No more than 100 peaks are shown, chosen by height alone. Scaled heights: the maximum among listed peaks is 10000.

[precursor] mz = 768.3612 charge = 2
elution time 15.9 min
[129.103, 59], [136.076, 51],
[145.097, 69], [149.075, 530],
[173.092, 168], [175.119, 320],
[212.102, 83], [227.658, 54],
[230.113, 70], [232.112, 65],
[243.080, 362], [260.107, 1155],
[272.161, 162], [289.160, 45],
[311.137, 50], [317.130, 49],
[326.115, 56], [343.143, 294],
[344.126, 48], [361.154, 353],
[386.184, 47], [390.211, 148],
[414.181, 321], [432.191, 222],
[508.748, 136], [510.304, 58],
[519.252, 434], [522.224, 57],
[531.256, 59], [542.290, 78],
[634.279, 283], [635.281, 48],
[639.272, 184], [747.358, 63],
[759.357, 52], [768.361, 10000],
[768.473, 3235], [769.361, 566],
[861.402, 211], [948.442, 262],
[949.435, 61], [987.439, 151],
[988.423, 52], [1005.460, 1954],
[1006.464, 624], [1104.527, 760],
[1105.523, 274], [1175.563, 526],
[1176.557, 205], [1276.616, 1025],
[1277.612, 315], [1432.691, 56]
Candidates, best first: {"MQTAVGSNIDETNR": 0.99}
Modifications: none
Monoisotopic mass: 1534.7046 Da
Bonds covered: 12 of 13
Protein: Efflux transporter, AcrB/AcrD/AcrF family, inner membrane component (MXAN_3903, Q1D5J0)
Taxon: Myxococcus xanthus
Observed mass: 1534.708 Da
Order not fixed by the main ion series: M1-Q2
Assigned peaks: 145.097: internal TA-CO, 173.092: internal TA, 175.119: y1, 212.102: internal QT-H2O, 230.113: internal QT, 232.112: a2, 243.080: b2-NH3, 260.107: b2, 272.161: internal TAV, 289.160: y2, 343.143: b3-H2O, 344.126: b3-NH3, 361.154: b3, 390.211: y3, 414.181: b4-H2O, 432.191: b4, 519.252: y4, 531.256: b5, 634.279: y5, 635.281: y5 isotope, 747.358: y6, 759.357: prec-H2O++, 768.361: prec++, 861.402: y7, 948.442: y8, 988.423: y9-NH3, 1005.460: y9, 1006.464: y9 isotope, 1104.527: y10, 1105.523: y10 isotope, 1175.563: y11, 1176.557: y11 isotope, 1276.616: y12, 1277.612: y12 isotope

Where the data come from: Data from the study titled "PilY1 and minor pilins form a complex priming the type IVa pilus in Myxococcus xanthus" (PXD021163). The biological source of the sample is Myxococcus xanthus DK 1622. Conditions of this sample: strain: DK1622 derivative. Cleaved with trypsin. MS used: Q Exactive.